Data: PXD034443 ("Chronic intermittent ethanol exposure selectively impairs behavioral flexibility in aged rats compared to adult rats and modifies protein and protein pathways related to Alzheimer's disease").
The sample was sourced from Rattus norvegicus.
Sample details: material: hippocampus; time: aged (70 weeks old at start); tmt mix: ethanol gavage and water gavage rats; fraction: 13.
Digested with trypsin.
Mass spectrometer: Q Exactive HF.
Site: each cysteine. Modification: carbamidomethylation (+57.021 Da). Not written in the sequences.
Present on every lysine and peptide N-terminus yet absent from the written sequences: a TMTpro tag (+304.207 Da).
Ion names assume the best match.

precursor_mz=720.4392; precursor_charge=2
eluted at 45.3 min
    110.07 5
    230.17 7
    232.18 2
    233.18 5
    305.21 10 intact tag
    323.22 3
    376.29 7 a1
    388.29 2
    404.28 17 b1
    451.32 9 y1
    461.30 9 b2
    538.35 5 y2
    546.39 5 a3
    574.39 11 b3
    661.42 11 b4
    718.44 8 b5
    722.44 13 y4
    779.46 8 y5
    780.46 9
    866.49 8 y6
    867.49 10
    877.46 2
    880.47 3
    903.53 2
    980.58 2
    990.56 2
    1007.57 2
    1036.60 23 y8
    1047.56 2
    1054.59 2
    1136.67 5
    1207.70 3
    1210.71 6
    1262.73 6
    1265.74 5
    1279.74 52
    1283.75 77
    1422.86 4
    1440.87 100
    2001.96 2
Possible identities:
* VGLSGPSSK [99%]
Monoisotopic mass: 1438.8641 Da
Precursor error: -0.2 ppm
Intensity explained: 31%
Bonds covered: 7 of 8
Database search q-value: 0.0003
Protein match: Host cell factor 1 (Hcfc1, D3ZN95)
Residues: 1217-1225
Observed mass: 1438.864 Da